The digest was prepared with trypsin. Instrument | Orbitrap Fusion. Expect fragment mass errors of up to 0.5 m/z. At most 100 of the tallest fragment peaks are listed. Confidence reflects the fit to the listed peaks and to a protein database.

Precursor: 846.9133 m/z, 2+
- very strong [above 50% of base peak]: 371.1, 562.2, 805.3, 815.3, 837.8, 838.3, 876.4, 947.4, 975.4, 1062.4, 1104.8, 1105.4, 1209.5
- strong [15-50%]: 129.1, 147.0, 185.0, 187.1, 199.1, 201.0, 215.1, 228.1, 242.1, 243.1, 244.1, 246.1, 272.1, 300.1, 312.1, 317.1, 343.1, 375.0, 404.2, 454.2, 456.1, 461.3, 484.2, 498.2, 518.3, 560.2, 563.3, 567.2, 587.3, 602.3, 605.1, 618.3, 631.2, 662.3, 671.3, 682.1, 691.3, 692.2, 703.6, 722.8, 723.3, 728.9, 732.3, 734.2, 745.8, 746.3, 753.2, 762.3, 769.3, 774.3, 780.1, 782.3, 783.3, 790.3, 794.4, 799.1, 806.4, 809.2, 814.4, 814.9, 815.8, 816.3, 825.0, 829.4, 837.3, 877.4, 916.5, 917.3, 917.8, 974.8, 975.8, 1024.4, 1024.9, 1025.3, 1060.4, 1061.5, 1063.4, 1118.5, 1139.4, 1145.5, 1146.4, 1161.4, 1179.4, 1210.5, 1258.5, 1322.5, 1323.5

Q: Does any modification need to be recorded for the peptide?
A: Yes, list oxidation on M6.

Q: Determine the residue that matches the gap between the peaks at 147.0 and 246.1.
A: For a gap of 99.1, the match is valine (V), with residue mass 99.1.

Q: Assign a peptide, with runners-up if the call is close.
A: LAGELM[Oxidation]DAANETGSAVK, very high

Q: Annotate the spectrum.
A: y1-H2O (129.1), y1 (147.0), b2 (185.0), y2-H2O (228.1), b3 (242.1), y2 (246.1), y3 (317.1), a4 (343.1), b4 (371.1), y4 (404.2), a5 (456.1), y5 (461.3), b5 (484.2), y6 (562.2), y6 iso1 (563.3), b6 (631.2), y7 (691.3), y7 iso1 (692.2), b7 (746.3), y16++ (790.3), y8 (805.3), y8 iso1 (806.4), precursor-H2O++ (837.8), y9 (876.4), y9 iso1 (877.4), y10 (947.4), y11 (1062.4), y11 iso1 (1063.4), y12 (1209.5), y12 iso1 (1210.5), y13 (1322.5), y13 iso1 (1323.5)

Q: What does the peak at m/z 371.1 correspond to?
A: m/z 371.1: b4, the first 4 residues (LAGE), charge 1+.